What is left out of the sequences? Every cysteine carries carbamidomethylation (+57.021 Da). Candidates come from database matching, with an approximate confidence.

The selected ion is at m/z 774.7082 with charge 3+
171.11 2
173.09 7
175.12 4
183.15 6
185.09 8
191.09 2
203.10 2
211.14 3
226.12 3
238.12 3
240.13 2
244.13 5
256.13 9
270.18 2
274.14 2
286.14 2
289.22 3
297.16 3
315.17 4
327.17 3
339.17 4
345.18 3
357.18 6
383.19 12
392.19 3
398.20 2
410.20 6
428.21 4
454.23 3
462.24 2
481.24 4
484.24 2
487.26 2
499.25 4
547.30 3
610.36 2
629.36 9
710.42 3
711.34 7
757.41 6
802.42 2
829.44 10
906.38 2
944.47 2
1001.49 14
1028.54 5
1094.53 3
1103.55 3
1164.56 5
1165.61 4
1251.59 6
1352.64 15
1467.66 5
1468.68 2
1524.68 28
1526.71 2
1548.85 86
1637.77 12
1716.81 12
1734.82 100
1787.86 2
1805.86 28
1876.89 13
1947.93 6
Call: ATTAATEARRAANEATSAAM(+15.99)NAR, probability 60%
Observed mass: 2321.103 Da
Peak annotations: 175.12 -> y1 +R, 1805.86 -> y17, 173.09 -> b2 +AT, 274.14 -> b3 +T, 345.18 -> b4 +A, 1787.86 -> y17-H2O, 256.13 -> b3-H2O, 327.17 -> b4-H2O, 398.20 -> b5-H2O, 499.25 -> b6-H2O, 428.21 -> b9-H2O++

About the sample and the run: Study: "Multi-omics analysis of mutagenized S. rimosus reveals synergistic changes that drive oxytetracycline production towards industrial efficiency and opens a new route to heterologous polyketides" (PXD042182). This one is from Streptomyces rimosus subsp. rimosus. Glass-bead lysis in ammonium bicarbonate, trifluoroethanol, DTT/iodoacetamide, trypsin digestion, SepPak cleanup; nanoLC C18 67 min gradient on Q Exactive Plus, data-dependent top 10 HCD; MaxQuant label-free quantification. Experimental condition: material: cells. Peptides were generated by digestion with trypsin. The software merged each recognised isotope cluster into one peak at charge 1.